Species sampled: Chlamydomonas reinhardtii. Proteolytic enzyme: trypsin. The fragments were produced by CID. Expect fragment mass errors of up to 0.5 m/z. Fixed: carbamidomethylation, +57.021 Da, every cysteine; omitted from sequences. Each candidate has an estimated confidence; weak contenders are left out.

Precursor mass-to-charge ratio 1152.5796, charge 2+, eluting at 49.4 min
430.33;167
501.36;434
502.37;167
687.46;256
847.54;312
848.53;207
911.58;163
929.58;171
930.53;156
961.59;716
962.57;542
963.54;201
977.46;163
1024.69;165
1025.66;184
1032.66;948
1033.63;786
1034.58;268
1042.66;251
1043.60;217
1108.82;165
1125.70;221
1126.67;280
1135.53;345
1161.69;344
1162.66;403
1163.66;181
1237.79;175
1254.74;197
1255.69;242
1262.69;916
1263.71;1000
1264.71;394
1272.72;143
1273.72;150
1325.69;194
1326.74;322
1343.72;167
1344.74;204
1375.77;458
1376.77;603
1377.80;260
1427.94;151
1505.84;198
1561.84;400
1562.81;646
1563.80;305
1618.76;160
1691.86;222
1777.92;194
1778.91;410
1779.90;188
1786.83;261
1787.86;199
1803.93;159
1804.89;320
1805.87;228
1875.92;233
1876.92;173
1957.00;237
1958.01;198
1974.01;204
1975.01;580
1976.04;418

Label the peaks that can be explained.
| m/z | ion |
|---|---|
| 430.33 | y4 |
| 501.36 | y5 |
| 502.37 | y5 13C |
| 687.46 | y7 |
| 847.54 | y8 |
| 848.53 | y8 13C |
| 911.58 | b10-H2O |
| 929.58 | b10 |
| 961.59 | y9 |
| 962.57 | y9 13C |
| 1024.69 | b11-H2O |
| 1032.66 | y10 |
| 1033.63 | y10 13C |
| 1042.66 | b11 |
| 1125.70 | b12-H2O |
| 1161.69 | y11 |
| 1254.74 | b13-H2O |
| 1262.69 | y12 |
| 1272.72 | b13 |
| 1325.69 | b14-H2O |
| 1343.72 | b14 |
| 1375.77 | y13 |
| 1561.84 | y15 |
| 1777.92 | y17 |
| 1786.83 | b18-NH3 |
| 1787.86 | b18-NH3 13C |
| 1803.93 | b18 |
| 1957.00 | b20-NH3 |
| 1958.01 | b20-NH3 13C |
| 1974.01 | b20 |

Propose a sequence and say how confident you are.
* ALAASLSEGELTEANCSVAVVGR (99%)

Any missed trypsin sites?
It has none.

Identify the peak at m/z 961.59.
That peak, m/z 961.59, is y9: the last 9 residues (NCSVAVVGR), charge 1+.